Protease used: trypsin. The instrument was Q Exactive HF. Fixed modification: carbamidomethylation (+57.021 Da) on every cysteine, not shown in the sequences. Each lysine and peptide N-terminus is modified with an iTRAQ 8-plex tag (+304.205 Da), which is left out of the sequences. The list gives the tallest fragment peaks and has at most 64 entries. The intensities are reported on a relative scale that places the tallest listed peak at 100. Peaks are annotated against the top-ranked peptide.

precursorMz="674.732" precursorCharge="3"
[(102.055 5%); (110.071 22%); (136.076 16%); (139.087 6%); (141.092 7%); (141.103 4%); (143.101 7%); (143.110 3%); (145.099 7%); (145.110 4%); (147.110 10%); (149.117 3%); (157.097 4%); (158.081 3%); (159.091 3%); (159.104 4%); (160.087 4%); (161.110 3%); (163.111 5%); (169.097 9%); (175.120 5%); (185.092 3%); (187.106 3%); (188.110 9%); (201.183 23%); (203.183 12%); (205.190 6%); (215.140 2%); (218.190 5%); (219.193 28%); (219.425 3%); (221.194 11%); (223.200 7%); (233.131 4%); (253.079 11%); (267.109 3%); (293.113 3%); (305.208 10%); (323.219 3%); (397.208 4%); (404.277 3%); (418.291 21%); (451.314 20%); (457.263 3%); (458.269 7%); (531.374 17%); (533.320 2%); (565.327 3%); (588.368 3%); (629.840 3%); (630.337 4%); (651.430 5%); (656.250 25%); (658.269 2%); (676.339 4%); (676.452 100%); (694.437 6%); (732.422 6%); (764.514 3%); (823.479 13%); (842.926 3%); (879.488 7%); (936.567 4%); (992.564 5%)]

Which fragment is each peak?
451.31 -> y1 +K, 651.43 -> y3 +SI, 764.51 -> y4 +I, 418.29 -> b1 +L, 732.42 -> b4 +ENA, 879.49 -> b5 +F, 992.56 -> b6 +I, 565.33 -> b7 2+ +H, 629.84 -> b8 2+ +E, 102.06 -> immonium E, 110.07 -> immonium H, 630.34 -> b8 2+ isotope

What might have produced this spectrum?
#1 LENAFIHEISIK (confidence 0.99)